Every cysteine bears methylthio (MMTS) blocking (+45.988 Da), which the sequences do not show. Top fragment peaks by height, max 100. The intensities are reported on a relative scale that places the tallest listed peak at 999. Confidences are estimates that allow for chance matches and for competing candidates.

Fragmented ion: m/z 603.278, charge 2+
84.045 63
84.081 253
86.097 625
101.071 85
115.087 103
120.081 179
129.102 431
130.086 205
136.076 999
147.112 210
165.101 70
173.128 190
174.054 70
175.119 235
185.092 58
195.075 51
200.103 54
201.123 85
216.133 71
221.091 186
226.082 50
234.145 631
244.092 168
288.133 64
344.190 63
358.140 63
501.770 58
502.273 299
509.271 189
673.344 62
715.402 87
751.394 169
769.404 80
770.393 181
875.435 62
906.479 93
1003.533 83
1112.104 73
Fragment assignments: 147.112 y1 +K, 234.145 y2 +S, 509.271 y4 +FQ, 751.394 y6 +EI, 221.091 b2 +YG, 129.102 y1-H2O, 130.086 y1-NH3, 216.133 y2-H2O, 344.190 y3-H2O, 84.045 imm(E-H2O), 84.081 imm(K-NH3), 86.097 imm(L/I), 101.071 imm(Q), 120.081 imm(F), 136.076 imm(Y)
Peptide: YGSM[Oxidation]EIFQSK (99%)
Modifications: oxidation on M4 | Calculated monoisotopic mass: 1204.5434 Da | Explained intensity: 65% | Bonds covered: 5 of 9 | Source protein: CWF19-like protein 2 (CWF19L2, Q2TBE0) | Taxon: Homo sapiens | Measured neutral mass: 1204.541 Da | Residues the ladder does not order: Y1-G2, S3-M4, E5-I6, F7-Q8

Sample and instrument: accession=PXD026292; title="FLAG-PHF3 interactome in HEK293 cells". The sample material stems from Homo sapiens. Experimental condition: strain: HEK293T; material: cells (anti-FLAG immunoprecipitate); treatment: empty vector control; time: 48 h after transfection; extract: glycine eluate, trypsin digest. The peptides come from proteins digested with trypsin. How were the spectra acquired? On Q Exactive, using HCD.